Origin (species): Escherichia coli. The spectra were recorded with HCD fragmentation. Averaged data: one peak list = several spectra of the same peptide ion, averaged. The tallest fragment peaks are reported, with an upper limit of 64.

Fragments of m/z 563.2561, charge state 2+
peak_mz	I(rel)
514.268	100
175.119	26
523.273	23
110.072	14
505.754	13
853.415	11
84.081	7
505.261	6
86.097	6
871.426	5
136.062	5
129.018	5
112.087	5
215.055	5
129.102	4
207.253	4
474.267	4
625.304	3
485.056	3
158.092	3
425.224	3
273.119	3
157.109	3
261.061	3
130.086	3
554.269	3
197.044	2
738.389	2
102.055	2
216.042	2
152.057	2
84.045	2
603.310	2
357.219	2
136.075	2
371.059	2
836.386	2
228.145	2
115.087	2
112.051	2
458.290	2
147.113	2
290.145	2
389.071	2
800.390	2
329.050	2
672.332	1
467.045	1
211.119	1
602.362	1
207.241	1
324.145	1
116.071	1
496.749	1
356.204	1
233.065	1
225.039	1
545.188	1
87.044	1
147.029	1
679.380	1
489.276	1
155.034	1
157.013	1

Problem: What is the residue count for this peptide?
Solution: Residue count: 9.

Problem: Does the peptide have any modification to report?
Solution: Yes. Modification list: phosphorylation on S4.

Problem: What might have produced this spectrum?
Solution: RAQS(+79.97)EALDR
Reliability: 0.99

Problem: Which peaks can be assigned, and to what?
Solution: immonium E-18 (84.045) | immonium L/I (86.097) | immonium E (102.055) | immonium R-17 (112.087) | y1-18 (157.109) | y1-17 (158.092) | y1 (175.119) | b2-17 (211.119) | b2 (228.145) | y2-17 (273.119) | y2 (290.145) | b3 (356.204) | b4-98 (425.224) | y4 (474.267) | parent-98(2+) (514.268) | y5 (603.310) | b6-98 (625.304) | y6-98 (672.332) | b7-98 (738.389) | y7-98 (800.390) | b8-98 (853.415) | y8-98 (871.426)

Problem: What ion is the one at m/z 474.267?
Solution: For m/z 474.267, the assignment is y4: the last 4 residues (ALDR), charge 1+.

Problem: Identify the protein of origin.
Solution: High-affinity branched-chain amino acid transport ATP-binding protein LivG (livG, P0A9S7), residues 125 to 133.